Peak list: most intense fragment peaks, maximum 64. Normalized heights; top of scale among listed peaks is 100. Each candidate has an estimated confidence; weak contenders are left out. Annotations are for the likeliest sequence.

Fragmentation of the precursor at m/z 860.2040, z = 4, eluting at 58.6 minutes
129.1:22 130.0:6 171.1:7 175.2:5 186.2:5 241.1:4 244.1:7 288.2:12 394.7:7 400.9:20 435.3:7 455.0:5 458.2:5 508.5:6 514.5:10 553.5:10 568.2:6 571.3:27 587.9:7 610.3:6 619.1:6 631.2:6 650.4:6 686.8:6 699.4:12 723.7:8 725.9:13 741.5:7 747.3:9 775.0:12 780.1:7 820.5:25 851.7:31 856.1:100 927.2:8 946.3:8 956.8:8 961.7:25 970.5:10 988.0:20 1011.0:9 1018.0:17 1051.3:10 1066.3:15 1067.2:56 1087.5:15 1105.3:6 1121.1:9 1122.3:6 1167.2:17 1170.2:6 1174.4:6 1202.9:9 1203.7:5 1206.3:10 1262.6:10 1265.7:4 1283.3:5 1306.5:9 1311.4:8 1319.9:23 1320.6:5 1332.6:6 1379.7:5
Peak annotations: y5 = 571.3, y17^2 = 961.7, y24^2 or b24^2 = 1319.9, b7^2 or y7^2 = 400.9, y18^2 = 1018.0, y21^2 = 1167.2, b10-18 = 1087.5, y2 = 288.2, y6 = 699.4, b23^2 = 1262.6, b10^2 = 553.5, b20^2 = 1121.1, b12 = 1306.5, y22^2 = 1202.9, b19^3 = 723.7, b10 = 1105.3, b21^2 = 1170.2, b11-18 = 1174.4, y1 = 175.2, y8^2 = 458.2
First choice: NVREATESFASNPIHYRPVAVALDTKGPEIR 99%
Calculated monoisotopic mass: 3436.7852 Da
Error: +0.5 ppm
Explained intensity: 32%
Bonds covered: 13 of 30
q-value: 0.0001

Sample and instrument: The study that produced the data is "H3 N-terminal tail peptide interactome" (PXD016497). The sample material stems from Xenopus laevis. The sample: material: egg extract; extract: biotinylated H3.3 N-terminal tail peptide pull-down, streptavidin beads. The sample was digested using trypsin. MS instrument: Orbitrap Fusion | fragmentation: HCD. The fragment scans are low resolution (about ±0.5 m/z).